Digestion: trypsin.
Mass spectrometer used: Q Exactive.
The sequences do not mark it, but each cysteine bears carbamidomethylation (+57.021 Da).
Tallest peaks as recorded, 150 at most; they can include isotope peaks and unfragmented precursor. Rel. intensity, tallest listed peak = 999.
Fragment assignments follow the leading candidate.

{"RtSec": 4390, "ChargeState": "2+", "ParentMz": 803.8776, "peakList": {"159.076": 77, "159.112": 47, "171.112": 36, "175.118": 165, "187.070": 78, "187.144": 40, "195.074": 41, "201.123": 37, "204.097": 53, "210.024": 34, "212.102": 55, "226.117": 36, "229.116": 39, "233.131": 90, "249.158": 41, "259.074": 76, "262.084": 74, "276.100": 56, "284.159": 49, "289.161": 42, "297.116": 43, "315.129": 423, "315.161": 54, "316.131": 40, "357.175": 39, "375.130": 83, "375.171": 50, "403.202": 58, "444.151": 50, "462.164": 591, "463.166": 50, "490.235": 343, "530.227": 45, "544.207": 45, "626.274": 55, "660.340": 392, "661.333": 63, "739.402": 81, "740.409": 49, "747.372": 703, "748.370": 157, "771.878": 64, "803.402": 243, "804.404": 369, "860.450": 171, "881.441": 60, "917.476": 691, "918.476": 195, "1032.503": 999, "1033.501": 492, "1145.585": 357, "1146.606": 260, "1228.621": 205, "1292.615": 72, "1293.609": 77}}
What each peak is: y1 +R at 175.118; y2 +N at 289.161; y3 +N at 403.202; y4 +S at 490.235; y6 +GL at 660.340; y7 +S at 747.372; y8 +L at 860.450; y9 +G at 917.476; y10 +D at 1032.503; y11 +I at 1145.585; y12 +M(+15.99) at 1292.615; b2 +DA at 187.070; b3 +Q at 315.129; b4 +M(+15.99) at 462.164; y12-CH4SO at 1228.621; b3-H2O at 297.116; b4-H2O at 444.151; b6-CH4SO at 626.274; a2 at 159.076; precursor-CH4SO++ at 771.878; GL internal at 171.112; LS internal at 201.123; ID internal at 229.116; QM(+15.99) internal at 276.100; b3 13C at 316.131; b4 13C at 463.166; y7 13C at 748.370; y9 13C at 918.476; y10 13C at 1033.501; y12 13C at 1293.609
Call: DAQM(+15.99)IDGLSGLSNNR [near certain]
Modified residues: oxidation on M4; Error: -0.6 ppm; Bond coverage: 12 of 14; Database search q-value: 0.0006; Precursor neutral mass: 1605.741 Da; Order not fixed by the main ion series: D1-A2, G10-L11